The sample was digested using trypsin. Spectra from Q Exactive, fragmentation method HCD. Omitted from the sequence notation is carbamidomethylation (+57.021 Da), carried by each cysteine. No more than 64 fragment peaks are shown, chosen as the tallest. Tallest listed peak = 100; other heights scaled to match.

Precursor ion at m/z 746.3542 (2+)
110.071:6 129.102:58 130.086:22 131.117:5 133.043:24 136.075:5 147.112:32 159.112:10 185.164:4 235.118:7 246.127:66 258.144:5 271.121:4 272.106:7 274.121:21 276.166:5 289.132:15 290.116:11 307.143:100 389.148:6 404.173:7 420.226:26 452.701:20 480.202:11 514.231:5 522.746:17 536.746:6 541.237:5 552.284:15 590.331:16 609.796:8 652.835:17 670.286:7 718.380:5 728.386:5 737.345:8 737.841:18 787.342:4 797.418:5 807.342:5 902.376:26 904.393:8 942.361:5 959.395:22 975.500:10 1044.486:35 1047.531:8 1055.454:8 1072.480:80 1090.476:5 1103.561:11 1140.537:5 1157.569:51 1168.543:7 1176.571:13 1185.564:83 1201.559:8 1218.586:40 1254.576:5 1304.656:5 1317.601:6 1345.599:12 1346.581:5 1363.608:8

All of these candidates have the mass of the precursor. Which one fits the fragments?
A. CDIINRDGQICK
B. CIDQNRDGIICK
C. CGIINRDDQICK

Selected: B, CIDQNRDGIICK.

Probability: 99%
Ions assigned:
129.10	y1-H2O
130.09	y1-NH3
133.04	a1
147.11	y1
246.13	a2
274.12	b2
289.13	y2-H2O
290.12	y2-NH3
307.14	y2
389.15	b3
420.23	y3
480.20	b8(2+)
536.75	b9(2+)
552.28	y9(2+)
590.33	y5
609.80	y10(2+)
737.35	p-H2O(2+)
737.84	p-NH3(2+)
787.34	b6
902.38	b7
959.40	b8
975.50	y8
1044.49	a9
1055.45	b9-NH3
1072.48	b9
1103.56	y9
1157.57	a10
1168.54	b10-NH3
1185.56	b10
1201.56	y10-NH3
1218.59	y10
1317.60	a11
1345.60	b11